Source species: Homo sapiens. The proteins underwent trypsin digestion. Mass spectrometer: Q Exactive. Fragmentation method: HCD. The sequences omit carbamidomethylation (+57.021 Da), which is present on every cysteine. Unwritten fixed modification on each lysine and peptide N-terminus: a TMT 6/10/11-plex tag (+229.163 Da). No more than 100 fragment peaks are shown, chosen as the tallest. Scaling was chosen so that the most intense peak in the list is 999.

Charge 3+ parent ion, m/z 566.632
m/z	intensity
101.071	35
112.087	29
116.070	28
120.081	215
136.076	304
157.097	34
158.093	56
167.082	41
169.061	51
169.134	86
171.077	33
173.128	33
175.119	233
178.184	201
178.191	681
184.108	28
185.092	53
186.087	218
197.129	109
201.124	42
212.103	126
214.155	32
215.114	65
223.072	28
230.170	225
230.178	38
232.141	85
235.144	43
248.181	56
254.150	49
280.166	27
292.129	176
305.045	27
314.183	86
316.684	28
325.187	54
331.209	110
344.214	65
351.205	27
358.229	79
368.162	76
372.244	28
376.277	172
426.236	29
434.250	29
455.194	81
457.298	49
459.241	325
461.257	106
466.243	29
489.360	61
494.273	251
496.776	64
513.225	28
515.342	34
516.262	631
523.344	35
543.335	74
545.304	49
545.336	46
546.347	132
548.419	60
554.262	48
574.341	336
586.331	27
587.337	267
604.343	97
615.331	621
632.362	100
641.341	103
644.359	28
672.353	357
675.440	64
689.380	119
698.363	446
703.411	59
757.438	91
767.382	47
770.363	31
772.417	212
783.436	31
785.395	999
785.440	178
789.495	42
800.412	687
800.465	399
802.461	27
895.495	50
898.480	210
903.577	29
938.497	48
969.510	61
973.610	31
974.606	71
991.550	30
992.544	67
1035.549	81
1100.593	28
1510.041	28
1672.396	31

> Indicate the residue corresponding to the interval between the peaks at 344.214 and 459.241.
A residue mass of 115.027, that of aspartate (D), matches the observed gap of 115.027.

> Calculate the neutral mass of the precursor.
1696.874 Da, from (m/z − 1.00728) × 3.

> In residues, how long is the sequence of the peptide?
The peptide has 14 residues.

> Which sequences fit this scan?
NDGVGQISGFYVGR [99%]

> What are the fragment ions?
y1 +R (175.119) | y2 +G (232.141) | y3 +V (331.209) | y4 +Y (494.273) | y5 +F (641.341) | y6 +G (698.363) | y7 +S (785.395) | y8 +I (898.480) | b1 +N (344.214) | b2 +D (459.241) | b3 +G (516.262) | b4 +V (615.331) | b5 +G (672.353) | b6 +Q (800.412) | y1-NH3 (158.093) | y2-NH3 (215.114) | y3-NH3 (314.183) | y7-H2O (767.382) | a4 (587.337) | a5 (644.359) | a6 (772.417) | int. GV (157.097) | int. IS-CO (173.128) | int. GQ (186.087) | int. IS (201.124) | int. SGF (292.129) | int. GFY (368.162) | int. SGFY (455.194) | imm(Q) (101.071) | imm(R-NH3) (112.087) | imm(F) (120.081) | imm(Y) (136.076) | whole tag (230.170)
Probable second peptide in the scan: SSGLPNIPVQTISR [z=3] - b3 (461.257) | b4 (574.341) | y5 (604.343) | y6 (703.411) | b6 (785.440) | y7 (800.465)